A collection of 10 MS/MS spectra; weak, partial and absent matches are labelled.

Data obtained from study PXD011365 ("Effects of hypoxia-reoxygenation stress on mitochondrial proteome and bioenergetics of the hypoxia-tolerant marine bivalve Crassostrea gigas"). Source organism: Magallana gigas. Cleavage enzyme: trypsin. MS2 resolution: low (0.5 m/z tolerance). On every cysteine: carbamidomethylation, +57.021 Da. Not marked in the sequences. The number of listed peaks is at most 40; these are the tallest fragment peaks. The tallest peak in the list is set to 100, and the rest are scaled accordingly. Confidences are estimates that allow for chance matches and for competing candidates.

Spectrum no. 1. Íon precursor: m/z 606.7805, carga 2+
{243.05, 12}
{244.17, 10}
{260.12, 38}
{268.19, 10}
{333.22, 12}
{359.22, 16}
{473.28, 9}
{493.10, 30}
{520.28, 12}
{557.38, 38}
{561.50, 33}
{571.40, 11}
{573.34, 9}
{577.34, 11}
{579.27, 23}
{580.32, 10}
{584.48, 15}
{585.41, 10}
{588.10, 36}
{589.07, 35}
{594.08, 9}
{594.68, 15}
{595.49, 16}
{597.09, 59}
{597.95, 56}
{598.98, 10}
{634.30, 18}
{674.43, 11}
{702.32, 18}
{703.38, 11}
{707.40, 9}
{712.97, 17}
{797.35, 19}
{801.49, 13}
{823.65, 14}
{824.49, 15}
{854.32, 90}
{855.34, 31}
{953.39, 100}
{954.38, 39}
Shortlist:
1) VCVGYEDGSVK (confidence 0.99)
PTMs: only the fixed ones; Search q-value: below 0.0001
Interpreted peaks: 260.12 b2; 333.22 y3; 359.22 b3; 557.38 y10(2+); 579.27 b5; 580.32 b5 iso1; 634.30 y6; 797.35 y7; 854.32 y8; 855.34 y8 iso1; 953.39 y9; 954.38 y9 iso1

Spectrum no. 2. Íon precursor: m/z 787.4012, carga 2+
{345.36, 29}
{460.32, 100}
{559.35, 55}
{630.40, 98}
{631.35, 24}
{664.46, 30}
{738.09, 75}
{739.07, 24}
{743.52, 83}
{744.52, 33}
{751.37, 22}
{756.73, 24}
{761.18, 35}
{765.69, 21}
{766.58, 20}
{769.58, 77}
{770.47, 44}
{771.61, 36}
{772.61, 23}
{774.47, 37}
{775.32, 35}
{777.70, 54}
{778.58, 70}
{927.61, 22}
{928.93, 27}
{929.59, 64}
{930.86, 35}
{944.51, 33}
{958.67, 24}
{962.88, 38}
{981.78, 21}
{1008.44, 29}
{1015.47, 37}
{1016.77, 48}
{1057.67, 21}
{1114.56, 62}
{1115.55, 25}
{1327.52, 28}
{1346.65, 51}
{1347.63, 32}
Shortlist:
1) VQDSSQWLAVDLGR (confidence 0.99)
PTMs: none; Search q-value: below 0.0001
Interpreted peaks: 345.36 y3; 460.32 y4; 559.35 y5; 630.40 y6; 631.35 y6 iso1; 738.09 y13(2+); 743.52 y7; 744.52 y7 iso1; 778.58 precursor-18(2+); 927.61 b8-17; 929.59 y8; 944.51 b8; 1015.47 b9; 1057.67 y9; 1114.56 b10; 1115.55 b10 iso1; 1346.65 y12; 1347.63 y12 iso1

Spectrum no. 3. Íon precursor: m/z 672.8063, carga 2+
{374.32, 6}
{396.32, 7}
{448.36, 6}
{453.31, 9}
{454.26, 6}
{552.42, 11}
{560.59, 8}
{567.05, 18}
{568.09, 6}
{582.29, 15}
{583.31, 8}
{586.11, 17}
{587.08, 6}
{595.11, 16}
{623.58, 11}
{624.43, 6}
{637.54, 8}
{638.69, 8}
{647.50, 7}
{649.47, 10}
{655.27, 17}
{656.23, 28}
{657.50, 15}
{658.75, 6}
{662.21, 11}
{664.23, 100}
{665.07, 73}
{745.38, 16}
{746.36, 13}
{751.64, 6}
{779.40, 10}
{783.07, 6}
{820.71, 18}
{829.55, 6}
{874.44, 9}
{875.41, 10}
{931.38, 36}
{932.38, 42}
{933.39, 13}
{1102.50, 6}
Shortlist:
1) VGSGLGEYEYDR (confidence 0.99)
PTMs: none; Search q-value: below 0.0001
Interpreted peaks: 396.32 b5-18; 453.31 y3; 582.29 y4; 583.31 y4 iso1; 595.11 y10(2+); 623.58 y11(2+); 664.23 precursor-18(2+); 745.38 y5; 874.44 y6; 931.38 y7

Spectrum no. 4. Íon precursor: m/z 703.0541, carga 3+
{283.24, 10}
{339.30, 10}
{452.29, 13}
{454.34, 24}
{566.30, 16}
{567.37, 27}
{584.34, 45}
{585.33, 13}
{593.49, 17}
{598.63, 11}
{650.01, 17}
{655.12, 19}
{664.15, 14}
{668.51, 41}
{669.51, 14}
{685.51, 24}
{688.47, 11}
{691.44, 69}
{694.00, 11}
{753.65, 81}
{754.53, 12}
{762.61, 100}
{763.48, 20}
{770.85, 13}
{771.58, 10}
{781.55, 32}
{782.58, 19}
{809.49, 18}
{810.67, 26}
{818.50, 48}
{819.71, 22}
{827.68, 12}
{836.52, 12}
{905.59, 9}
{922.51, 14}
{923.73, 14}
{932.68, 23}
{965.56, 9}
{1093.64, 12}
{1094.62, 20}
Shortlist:
1) ELNLNPQINGTMLTIPIPK selected as M+1 (confidence 0.90)
PTMs: none
Interpreted peaks: 339.30 y3-18; 452.29 b4-18; 454.34 y4; 566.30 b5-18; 567.37 y5; 584.34 b5; 585.33 b5 iso1; 668.51 y6; 669.51 y6 iso1; 781.55 y7; 782.58 y7 iso1; 809.49 b7; 905.59 b8-17; 922.51 b8; 932.68 y17(2+); 1093.64 b10

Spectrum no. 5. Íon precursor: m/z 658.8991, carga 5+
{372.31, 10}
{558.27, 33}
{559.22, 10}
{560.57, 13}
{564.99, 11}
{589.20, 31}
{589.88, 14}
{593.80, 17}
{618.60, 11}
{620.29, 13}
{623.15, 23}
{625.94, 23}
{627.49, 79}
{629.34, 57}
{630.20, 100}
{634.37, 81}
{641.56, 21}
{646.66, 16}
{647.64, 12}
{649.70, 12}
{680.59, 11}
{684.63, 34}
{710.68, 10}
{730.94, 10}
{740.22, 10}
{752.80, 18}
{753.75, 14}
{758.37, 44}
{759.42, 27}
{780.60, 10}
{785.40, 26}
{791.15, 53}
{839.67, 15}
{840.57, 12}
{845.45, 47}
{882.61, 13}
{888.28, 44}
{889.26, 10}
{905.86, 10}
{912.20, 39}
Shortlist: not identified

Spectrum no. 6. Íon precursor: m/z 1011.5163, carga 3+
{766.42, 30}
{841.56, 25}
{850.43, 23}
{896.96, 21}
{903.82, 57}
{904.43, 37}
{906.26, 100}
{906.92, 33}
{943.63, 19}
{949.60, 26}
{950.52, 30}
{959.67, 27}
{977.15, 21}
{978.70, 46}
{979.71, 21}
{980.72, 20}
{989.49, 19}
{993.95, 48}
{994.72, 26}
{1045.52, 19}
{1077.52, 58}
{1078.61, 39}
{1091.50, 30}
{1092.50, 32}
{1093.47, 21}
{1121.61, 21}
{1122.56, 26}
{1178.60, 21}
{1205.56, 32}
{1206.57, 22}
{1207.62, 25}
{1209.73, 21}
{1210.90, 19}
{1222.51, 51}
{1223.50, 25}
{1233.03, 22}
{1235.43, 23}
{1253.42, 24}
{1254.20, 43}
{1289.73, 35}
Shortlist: no reliable match

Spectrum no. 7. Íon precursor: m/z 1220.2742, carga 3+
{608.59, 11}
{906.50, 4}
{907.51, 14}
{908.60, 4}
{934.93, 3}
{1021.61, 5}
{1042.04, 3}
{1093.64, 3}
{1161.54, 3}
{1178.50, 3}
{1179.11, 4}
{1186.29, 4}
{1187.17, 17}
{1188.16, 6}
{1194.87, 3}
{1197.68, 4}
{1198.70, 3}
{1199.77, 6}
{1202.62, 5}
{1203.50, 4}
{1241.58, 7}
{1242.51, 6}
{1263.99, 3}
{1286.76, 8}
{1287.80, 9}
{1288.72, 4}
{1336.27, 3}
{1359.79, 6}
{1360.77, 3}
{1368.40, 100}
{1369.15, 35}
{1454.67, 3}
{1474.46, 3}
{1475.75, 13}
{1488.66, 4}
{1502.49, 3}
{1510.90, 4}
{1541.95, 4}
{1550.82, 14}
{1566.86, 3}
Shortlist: unidentified

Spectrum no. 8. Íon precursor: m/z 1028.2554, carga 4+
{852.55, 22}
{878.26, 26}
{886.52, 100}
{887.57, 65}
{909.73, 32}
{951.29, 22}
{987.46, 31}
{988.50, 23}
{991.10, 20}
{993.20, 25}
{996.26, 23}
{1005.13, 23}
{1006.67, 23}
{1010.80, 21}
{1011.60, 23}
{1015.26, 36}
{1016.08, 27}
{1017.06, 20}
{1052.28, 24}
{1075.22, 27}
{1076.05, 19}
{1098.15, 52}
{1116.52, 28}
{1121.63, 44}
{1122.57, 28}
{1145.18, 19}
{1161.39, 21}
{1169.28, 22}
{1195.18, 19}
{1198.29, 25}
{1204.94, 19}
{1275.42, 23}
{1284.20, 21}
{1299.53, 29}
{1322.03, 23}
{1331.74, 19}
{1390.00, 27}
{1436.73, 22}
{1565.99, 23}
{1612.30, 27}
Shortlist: unassigned

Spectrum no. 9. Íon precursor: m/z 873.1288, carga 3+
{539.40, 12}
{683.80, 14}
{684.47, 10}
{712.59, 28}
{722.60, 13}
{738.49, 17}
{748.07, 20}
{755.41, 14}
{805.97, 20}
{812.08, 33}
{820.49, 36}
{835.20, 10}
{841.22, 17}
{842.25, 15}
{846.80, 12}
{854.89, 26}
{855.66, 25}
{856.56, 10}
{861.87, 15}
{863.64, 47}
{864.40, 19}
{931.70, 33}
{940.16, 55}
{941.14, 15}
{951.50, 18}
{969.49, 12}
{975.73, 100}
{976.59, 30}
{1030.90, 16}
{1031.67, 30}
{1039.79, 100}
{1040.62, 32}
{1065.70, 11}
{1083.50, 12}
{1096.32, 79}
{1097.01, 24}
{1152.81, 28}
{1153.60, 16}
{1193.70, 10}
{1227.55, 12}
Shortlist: unidentified

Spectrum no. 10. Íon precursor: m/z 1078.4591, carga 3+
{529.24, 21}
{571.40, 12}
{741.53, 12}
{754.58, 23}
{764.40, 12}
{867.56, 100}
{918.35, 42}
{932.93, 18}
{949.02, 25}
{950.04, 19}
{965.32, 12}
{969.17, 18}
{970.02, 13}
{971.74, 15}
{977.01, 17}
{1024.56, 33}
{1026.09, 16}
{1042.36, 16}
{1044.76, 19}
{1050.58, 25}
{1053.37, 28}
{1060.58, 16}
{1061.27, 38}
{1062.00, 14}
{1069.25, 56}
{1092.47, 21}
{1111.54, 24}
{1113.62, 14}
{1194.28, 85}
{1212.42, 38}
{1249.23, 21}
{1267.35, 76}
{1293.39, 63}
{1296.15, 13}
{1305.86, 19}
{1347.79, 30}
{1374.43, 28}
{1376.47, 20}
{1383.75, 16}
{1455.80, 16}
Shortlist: no peptide assigned